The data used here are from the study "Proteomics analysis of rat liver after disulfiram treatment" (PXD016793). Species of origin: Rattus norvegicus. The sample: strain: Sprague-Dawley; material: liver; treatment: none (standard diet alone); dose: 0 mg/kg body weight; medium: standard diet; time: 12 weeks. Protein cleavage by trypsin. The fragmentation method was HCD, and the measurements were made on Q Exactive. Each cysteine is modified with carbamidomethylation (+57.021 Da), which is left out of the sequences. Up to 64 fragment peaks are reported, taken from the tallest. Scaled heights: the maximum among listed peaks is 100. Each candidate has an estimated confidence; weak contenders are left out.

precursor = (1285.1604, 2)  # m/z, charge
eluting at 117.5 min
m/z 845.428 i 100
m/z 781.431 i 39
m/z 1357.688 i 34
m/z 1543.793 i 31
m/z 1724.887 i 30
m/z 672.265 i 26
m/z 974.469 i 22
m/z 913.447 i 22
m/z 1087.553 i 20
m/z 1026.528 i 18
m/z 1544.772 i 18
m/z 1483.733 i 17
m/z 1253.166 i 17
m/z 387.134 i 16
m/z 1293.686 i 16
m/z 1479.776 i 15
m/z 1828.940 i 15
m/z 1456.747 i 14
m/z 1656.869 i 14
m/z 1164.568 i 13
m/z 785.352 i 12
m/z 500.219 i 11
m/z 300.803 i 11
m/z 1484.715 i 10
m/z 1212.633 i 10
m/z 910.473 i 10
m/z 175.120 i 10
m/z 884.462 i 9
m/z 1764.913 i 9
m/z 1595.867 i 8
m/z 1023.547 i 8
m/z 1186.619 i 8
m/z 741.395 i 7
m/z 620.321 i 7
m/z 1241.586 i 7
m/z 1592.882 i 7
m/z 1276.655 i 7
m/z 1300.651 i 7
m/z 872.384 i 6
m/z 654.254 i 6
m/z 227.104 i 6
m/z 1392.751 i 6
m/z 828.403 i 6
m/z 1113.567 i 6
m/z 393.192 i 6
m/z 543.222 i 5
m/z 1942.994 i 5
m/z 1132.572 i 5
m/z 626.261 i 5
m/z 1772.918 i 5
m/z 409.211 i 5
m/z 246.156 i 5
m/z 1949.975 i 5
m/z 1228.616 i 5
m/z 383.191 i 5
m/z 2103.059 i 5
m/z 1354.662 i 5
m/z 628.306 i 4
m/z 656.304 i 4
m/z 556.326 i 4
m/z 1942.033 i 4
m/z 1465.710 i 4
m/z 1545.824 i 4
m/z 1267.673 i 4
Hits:
#1 LKPECLGDISVGNVLEPGAGAVM[Oxidation]AR (prob. 99%)
Elemental formula: C109H185N31O36S2; Monoisotopic mass: 2568.3040 Da; Precursor error: +0.9 ppm; Intensity explained: 78%; Precursor neutral mass: 2568.306 Da; Order not fixed by the main ion series: P3-C5, G7-D8, P17-A19, G20-V22
Fragment matches: y1 at 175.120; y2 at 246.156; y3 at 393.192; y6 at 620.321; y9 at 845.428; y10 at 974.469; y11 at 1087.553; y12 at 1186.619; y13 at 1300.651; y14 at 1357.688; y15 at 1456.747; y16 at 1543.793; y17 at 1656.869; y19 at 1828.940; y20 at 1942.033; y23^2+ at 1164.568; y24^2+ at 1228.616; b5 at 628.306; b6 at 741.395; b8 at 913.447; b9 at 1026.528; b10 at 1113.567; b11 at 1212.633; b15 at 1595.867; b16 at 1724.887; b19 at 1949.975; y9-64 at 781.431; y9-17 at 828.403; y10-64 at 910.473; y14-64 at 1293.686; y15-64 at 1392.751; y17-64 at 1592.882; y19-64 at 1764.913; y23-64^2+ at 1132.572; b14-17 at 1465.710; prec-64^2+ at 1253.166; prec-17^2+ at 1276.655; int(PE) at 227.104; int(PEC) at 387.134; int(PECL) at 500.219; int(PECLGD) at 672.265